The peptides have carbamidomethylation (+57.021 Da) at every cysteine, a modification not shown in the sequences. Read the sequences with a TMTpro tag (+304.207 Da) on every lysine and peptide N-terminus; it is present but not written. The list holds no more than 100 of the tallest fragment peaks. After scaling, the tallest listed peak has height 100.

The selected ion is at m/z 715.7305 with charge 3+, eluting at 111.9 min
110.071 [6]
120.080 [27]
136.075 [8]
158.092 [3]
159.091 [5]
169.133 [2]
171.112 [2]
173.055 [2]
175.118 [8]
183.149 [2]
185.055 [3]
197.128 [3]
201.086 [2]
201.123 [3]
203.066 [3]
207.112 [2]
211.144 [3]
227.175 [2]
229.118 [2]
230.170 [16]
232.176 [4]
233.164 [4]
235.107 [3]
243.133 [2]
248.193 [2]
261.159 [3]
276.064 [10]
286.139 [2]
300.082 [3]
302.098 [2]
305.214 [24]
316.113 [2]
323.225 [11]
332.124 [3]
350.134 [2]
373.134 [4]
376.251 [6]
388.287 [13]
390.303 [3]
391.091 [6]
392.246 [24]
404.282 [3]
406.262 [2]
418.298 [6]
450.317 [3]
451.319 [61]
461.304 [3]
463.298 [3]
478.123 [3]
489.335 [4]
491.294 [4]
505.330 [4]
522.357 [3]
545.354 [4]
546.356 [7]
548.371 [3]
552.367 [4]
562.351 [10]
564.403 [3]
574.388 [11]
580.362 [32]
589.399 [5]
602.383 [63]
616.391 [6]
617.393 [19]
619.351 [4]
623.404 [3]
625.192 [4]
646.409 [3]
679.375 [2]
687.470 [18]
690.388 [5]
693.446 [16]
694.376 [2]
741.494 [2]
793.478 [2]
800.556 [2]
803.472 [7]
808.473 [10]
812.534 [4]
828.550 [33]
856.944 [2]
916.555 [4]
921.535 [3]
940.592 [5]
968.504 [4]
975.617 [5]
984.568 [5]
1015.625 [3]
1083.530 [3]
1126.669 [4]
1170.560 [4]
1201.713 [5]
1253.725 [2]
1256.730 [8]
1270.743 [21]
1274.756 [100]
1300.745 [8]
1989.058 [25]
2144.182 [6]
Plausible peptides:
* SPLIIFSDCDLEK (confidence 0.99)
Molecular formula: C84[13C]14H159N17[15N]4O29S
Calculated mass: 2144.1684 Da
Mass error: +0.6 ppm
Bond coverage: 10 of 12
Protein match: Mitochondrial 10-formyltetrahydrofolate dehydrogenase (Aldh1l2, Q8K009)
Organism: Mus musculus
Neutral mass: 2144.170 Da
Order not shown by the fragments: P2-L3
What each peak is:
120.080  imm. F
305.214  cleaved tag
332.124  int(FSD-H2O)
350.134  int(FSD)
391.091  int(DCD)
392.246  b(1)
451.319  y(1)
461.304  a(2)
478.123  int(SDCD)
562.351  y(2)-H2O
574.388  a(3)
580.362  y(2)
602.383  b(3)
693.446  y(3)
800.556  a(5)
808.473  y(4)
828.550  b(5)
968.504  y(5)
975.617  b(6)
1083.530  y(6)
1170.560  y(7)

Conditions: The biological source of the sample is Mus musculus. Digestion enzyme: trypsin. Data were collected on Orbitrap Fusion Lumos.